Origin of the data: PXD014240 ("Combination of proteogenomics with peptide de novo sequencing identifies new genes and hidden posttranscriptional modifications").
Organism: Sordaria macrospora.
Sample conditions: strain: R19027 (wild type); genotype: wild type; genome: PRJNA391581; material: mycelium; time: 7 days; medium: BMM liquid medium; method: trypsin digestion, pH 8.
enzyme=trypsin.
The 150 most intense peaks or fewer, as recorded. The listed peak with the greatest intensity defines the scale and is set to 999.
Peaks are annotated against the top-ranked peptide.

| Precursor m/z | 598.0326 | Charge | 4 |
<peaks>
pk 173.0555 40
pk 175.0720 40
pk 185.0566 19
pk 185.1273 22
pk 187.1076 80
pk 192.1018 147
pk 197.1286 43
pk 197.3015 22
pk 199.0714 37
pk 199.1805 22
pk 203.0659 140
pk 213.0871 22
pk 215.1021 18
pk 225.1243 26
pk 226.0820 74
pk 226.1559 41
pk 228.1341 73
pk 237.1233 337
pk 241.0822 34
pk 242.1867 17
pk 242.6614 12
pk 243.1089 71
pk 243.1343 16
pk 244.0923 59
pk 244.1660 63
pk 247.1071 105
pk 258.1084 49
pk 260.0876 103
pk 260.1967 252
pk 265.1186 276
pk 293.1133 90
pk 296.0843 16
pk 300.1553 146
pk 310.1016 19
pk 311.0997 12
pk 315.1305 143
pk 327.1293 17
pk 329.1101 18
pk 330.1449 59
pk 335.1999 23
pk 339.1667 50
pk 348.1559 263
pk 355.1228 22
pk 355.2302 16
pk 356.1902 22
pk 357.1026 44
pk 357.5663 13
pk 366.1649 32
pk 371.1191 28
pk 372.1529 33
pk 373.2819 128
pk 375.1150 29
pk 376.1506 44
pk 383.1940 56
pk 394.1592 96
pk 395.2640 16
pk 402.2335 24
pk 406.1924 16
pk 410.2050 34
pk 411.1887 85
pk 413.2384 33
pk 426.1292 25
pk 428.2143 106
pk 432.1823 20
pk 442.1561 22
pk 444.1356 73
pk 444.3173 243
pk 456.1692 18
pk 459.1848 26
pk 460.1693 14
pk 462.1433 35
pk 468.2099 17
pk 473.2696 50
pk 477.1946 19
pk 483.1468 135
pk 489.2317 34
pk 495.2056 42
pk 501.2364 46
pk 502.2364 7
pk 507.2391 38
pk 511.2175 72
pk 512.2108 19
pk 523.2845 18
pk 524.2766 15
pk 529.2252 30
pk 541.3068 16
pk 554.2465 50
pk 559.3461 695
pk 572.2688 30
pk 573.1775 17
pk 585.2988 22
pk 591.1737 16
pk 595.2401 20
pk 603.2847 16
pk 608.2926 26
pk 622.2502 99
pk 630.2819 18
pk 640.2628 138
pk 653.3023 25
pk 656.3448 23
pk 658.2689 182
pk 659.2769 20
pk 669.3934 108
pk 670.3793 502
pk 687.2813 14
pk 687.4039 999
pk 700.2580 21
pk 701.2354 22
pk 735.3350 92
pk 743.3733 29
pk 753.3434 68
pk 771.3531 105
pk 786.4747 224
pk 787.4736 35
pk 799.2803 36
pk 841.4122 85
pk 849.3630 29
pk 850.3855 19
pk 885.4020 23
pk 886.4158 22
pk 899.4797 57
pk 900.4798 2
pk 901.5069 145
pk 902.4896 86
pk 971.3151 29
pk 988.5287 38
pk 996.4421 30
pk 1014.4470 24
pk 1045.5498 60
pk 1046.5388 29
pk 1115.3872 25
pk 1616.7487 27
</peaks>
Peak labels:
260.1967  y2+
373.2819  y3+
444.3173  y4+
559.3461  y5+
687.4039  y6+
786.4747  y7+
901.5069  y8+
988.5287  y9+
1045.5498  y10+
523.2845  y10++
265.1186  b2+
366.1649  b3+
529.2252  b4+
658.2689  b5+
771.3531  b6+
885.4020  b7+
242.1867  y2-H2O+
669.3934  y6-H2O+
670.3793  y6-NH3+
335.1999  y6-H2O++
247.1071  b2-H2O+
348.1559  b3-H2O+
511.2175  b4-H2O+
640.2628  b5-H2O+
753.3434  b6-H2O+
996.4421  b8-NH3+
237.1233  a2+
501.2364  a4+
173.0555  internal DG
175.0720  internal SD-CO
185.0566  internal SD-H2O
185.1273  internal AL
187.1076  internal DV-CO
203.0659  internal SD
215.1021  internal DV
225.1243  internal EL-H2O
228.1341  internal LN
243.1089  internal NQ
243.1343  internal EL
244.0923  internal QD
258.1084  internal QE
260.0876  internal SDG
293.1133  internal YE
300.1553  internal DAL
315.1305  internal QDA
356.1902  internal LNQ
372.1529  internal NQE
375.1150  internal DGSD
376.1506  internal TYE-H2O
394.1592  internal TYE
413.2384  internal DALL
428.2143  internal QDAL
459.1848  internal NQES
460.1693  internal QESD
495.2056  internal TTYE
502.2364  a4+ isotope
659.2769  b5+ isotope
787.4736  y7+ isotope
First choice: YTTYELNQESDGSDVQDALLK
Confidence: firm, 99%
Formula: C102H157N25O41; Calculated mass: 2388.0969 Da; Share of listed intensity explained: 72%; Source protein: Glutaredoxin domain-containing protein (SMACR_03922, A0A8S9A1F4); Taxon: Sordaria macrospora